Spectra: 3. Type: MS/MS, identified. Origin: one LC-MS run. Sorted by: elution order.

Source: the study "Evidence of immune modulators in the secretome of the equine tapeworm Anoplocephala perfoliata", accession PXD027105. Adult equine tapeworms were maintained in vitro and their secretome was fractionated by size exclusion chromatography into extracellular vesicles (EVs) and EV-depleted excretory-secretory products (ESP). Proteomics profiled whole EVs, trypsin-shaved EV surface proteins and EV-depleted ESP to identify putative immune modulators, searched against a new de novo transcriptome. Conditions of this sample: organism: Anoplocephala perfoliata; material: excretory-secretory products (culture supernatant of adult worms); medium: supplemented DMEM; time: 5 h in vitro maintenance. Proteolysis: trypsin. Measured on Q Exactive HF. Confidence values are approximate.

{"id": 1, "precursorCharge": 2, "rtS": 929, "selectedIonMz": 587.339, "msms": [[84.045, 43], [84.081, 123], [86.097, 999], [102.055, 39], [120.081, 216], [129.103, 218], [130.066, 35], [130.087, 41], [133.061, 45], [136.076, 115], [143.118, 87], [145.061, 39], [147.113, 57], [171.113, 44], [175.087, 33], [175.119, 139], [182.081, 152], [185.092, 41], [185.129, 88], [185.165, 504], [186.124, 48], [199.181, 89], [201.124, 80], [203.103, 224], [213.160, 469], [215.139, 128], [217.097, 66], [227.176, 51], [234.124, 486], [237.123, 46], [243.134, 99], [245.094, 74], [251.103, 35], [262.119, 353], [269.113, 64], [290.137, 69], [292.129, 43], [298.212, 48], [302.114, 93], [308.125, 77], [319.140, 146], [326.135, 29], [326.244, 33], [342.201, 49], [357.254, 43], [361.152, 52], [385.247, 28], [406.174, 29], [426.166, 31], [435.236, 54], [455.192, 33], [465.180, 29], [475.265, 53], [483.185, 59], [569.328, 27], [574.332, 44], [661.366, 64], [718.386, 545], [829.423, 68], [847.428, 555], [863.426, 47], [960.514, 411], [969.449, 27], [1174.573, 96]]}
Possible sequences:
1. VLIEGSVNSVR selected as M+1 (confidence 99%)
Mods: none; Calculated monoisotopic mass: 1171.6561 Da; Bonds covered: 7 of 10
Peak annotations: y1 at 175.119, y4 at 475.265, y5 at 574.332, y6 at 661.366, y7 at 718.386, y8 at 847.428, y9 at 960.514, b2 at 213.160, b3 at 326.244, y8-H2O at 829.423, a2 at 185.165, internal GS at 145.061, internal LI-CO at 199.181, internal IE-CO at 215.139, internal LI at 227.176, internal IE at 243.134, immonium E-H2O at 84.045, immonium L/I at 86.097, immonium E at 102.055

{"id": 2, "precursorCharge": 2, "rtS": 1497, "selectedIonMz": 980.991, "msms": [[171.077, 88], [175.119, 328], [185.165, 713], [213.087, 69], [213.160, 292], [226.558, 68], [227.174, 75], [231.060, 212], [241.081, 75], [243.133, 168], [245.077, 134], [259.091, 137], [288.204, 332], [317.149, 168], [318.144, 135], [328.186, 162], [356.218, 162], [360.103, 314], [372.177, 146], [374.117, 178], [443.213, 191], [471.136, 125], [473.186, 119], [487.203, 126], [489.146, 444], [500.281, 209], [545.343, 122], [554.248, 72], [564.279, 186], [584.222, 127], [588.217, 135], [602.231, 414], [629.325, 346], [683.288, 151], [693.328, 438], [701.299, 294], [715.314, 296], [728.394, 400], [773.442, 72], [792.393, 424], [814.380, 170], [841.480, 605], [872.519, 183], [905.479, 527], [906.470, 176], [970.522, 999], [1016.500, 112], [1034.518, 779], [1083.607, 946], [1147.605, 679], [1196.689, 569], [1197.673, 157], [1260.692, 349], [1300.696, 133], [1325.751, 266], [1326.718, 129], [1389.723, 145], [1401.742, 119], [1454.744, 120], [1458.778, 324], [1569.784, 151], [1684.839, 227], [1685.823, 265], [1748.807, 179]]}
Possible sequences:
1. LVDDEELLELVEM[Oxidation]EIR (confidence 99%)
Mods: oxidation on M13; Calculated monoisotopic mass: 1959.9711 Da; Bonds covered: 13 of 15
Peak annotations: y1 at 175.119, y2 at 288.204, y4 at 564.279, y5 at 693.328, y6 at 792.393, y7 at 905.479, y8 at 1034.518, y9 at 1147.605, y10 at 1260.692, y11 at 1389.723, y14 at 1748.807, b2 at 213.160, b3 at 328.186, b4 at 443.213, b6 at 701.299, b7 at 814.380, y4-CH4SO at 500.281, y5-CH4SO at 629.325, y6-CH4SO at 728.394, y7-CH4SO at 841.480, y8-CH4SO at 970.522, y8-H2O at 1016.500, y9-CH4SO at 1083.607, y10-CH4SO at 1196.689, b5-H2O at 554.248, b6-H2O at 683.288, a2 at 185.165, internal ELL at 356.218, internal DDE at 360.103, internal EEL at 372.177, internal DEE at 374.117, internal DEEL at 487.203, internal DDEE at 489.146

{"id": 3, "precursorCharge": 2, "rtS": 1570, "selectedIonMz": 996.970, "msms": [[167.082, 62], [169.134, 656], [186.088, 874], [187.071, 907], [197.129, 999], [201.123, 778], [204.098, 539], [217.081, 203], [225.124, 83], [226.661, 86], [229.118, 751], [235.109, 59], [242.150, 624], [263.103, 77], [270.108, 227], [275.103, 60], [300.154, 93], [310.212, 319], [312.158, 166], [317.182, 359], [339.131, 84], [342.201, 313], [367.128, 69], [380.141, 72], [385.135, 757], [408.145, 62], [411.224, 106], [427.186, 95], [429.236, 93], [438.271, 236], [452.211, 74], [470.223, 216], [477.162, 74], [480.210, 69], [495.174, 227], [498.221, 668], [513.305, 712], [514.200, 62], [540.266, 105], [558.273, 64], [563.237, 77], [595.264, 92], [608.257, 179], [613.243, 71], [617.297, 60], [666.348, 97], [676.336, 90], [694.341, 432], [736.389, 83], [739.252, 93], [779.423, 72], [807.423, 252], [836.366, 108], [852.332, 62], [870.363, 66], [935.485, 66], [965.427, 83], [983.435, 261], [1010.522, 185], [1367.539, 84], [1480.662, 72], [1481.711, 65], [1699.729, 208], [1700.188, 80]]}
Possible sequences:
1. DLLSEYDFPGDDLPVIQG (confidence 99%)
Mods: none; Calculated monoisotopic mass: 1991.9364 Da; Bonds covered: 10 of 17
Peak annotations: y2 at 204.098, y3 at 317.182, y5 at 513.305, y10 at 1010.522, b2 at 229.118, b3 at 342.201, b4 at 429.236, b5 at 558.273, b7 at 836.366, b8 at 983.435, b12 at 1367.539, b13 at 1480.662, y2-H2O at 186.088, y2-NH3 at 187.071, y3-NH3 at 300.154, b4-H2O at 411.224, b5-H2O at 540.266, b8-H2O at 965.427, a2 at 201.123, internal PGD at 270.108, internal LPV at 310.212, internal PGDD at 385.135, internal PVIQ at 438.271, internal SEYD at 495.174, internal PGDDL at 498.221